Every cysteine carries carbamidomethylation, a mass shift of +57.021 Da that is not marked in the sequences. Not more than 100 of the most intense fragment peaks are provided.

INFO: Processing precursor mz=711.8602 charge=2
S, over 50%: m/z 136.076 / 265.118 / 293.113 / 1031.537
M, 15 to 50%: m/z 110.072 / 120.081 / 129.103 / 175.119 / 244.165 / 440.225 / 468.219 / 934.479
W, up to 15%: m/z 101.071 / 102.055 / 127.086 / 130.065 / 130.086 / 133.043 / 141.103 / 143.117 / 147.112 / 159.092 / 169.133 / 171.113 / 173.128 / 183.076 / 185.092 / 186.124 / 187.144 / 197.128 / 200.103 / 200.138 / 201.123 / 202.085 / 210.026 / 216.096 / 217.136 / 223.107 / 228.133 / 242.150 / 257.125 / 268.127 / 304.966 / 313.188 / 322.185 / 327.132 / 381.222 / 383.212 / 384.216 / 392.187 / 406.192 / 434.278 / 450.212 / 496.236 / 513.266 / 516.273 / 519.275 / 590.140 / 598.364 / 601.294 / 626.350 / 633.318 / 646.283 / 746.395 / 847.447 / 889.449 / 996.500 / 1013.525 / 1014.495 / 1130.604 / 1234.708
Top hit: YEVPSTLNLGSDK
Confidence: 0.99
Theoretical neutral mass: 1421.7038 Da
Bond coverage: 9 of 12
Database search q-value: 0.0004
Source protein: Maltase (DPMN_083432, A0A9D3Y8W0)
Species: Dreissena polymorpha
Matched peaks: 102.055 = Imm-E | 129.103 = y1-H2O+ | 130.086 = y1-NH3+ | 136.076 = Imm-Y | 143.117 = internal LG-CO | 147.112 = y1+ | 169.133 = internal VP-CO | 171.113 = internal LG | 185.092 = internal PS | 197.128 = internal VP | 200.138 = internal LN-CO | 228.133 = internal LN | 265.118 = a2+ | 293.113 = b2+ | 406.192 = y4+ | 513.266 = internal PSTLN | 516.273 = y10++ | 519.275 = y5+ | 626.350 = internal PSTLNL | 633.318 = y6+ | 746.395 = y7+ | 847.447 = y8+ | 934.479 = y9+ | 1013.525 = y10-H2O+ | 1014.495 = y10-NH3+ | 1031.537 = y10+ | 1130.604 = y11+

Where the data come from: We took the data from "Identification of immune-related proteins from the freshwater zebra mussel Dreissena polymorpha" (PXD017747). Source organism: Dreissena polymorpha. Digest: trypsin. The mass spectrometer was Q Exactive HF.